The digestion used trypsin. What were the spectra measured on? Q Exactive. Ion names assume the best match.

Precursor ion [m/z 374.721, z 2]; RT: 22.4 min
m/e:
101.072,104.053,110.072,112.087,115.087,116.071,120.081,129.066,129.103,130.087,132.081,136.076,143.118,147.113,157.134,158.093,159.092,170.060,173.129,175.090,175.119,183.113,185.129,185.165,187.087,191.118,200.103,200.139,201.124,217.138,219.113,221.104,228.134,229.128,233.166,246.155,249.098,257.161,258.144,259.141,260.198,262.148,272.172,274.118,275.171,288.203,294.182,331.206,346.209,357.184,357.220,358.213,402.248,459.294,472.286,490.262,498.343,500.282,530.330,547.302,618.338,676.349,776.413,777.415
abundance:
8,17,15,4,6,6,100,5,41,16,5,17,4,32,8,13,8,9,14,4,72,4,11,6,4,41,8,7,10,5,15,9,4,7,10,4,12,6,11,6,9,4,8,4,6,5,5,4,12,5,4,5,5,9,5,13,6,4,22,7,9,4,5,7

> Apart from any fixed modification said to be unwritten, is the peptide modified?
No.

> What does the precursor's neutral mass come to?
747.427 Da [(m/z − 1.00728) × 2].

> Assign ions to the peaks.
[(101.072, "Imm-Q"), (120.081, "Imm-F"), (129.103, "y1-H2O"), (130.087, "y1-NH3"), (147.113, "y1"), (191.118, "a2"), (219.113, "b2"), (257.161, "y2-H2O"), (258.144, "y2-NH3"), (275.171, "y2"), (346.209, "y3"), (459.294, "y4"), (530.330, "y5")]

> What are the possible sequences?
AFALAQK [confident, 98%]

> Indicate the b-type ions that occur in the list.
b2.

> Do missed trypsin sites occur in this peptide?
Count: 0.